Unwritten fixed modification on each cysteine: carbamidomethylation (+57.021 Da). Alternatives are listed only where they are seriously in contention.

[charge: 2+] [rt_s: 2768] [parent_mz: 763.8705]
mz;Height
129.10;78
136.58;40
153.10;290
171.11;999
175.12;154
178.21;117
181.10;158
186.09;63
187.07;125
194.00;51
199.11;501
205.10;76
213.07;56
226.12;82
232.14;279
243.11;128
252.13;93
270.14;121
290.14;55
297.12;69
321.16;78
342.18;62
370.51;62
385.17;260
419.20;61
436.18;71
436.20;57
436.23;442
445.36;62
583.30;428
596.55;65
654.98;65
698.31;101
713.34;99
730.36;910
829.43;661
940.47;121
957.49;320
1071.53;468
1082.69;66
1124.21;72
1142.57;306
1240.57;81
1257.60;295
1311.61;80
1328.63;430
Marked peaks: 175.12 [y1], 232.14 [y2], 436.23 [y4], 583.30 [y5], 730.36 [y6], 829.43 [y7], 957.49 [y8], 1071.53 [y9], 1142.57 [y10], 1257.60 [y11], 1328.63 [y12], 199.11 [b2], 270.14 [b3], 385.17 [b4], 698.31 [b7], 419.20 [y4-NH3], 713.34 [y6-NH3], 940.47 [y8-NH3], 1240.57 [y11-NH3], 1311.61 [y12-NH3], 181.10 [b2-H2O], 252.13 [b3-H2O], 171.11 [a2], 186.09 [internal-AN], 187.07 [internal-AD], 205.10 [internal-FG], 243.11 [internal-NQ], 342.18 [internal-NQV]
Likeliest peptide: [+42.0106]-GVADANQVFFGFGR (0.80)
Precursor neutral mass: 1525.726 Da

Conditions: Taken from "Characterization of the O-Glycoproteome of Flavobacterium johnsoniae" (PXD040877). The sample was sourced from Flavobacterium johnsoniae UW101. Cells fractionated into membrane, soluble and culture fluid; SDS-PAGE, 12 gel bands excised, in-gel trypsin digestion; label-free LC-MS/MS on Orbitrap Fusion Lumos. Sample details: strain: UW101; extract: SDS-PAGE gel bands, trypsin digest. Digested with trypsin. Note that the instrument was Orbitrap Fusion Lumos.